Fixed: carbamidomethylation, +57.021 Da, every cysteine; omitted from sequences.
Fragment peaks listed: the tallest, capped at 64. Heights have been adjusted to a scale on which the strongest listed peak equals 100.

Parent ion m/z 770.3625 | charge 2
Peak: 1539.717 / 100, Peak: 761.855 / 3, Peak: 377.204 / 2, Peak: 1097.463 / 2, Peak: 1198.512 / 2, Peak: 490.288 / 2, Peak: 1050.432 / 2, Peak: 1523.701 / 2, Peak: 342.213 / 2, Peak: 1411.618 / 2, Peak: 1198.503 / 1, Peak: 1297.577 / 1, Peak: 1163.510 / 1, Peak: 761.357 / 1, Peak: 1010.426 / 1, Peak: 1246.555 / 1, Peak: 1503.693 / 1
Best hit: KNVTSNCMDITEK (confidence 0.99)
Monoisotopic mass: 1538.7069 Da; Precursor error: +2.3 ppm; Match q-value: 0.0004; Organism: Chryseobacterium nematophagum; Precursor neutral mass: 1538.710 Da; Order not shown by the fragments: N6-D9, T11-K13
Assignments: 342.213 [b3+], 377.204 [y3+], 490.288 [y4+], 761.357 [precursor-H2O++], 761.855 [precursor-NH3++], 1010.426 [y8+], 1050.432 [b9+], 1097.463 [y9+], 1163.510 [b10+], 1198.512 [y10+], 1246.555 [b11-H2O+], 1297.577 [y11+], 1411.618 [y12+], 1539.717 [precursor+]

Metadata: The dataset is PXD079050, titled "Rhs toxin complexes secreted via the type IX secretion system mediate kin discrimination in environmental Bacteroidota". Organism: Chryseobacterium nematophagum. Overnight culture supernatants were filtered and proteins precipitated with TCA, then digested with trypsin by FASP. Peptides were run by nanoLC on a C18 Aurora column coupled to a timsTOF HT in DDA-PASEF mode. The protease used was trypsin. The peptides were measured on timsTOF HT.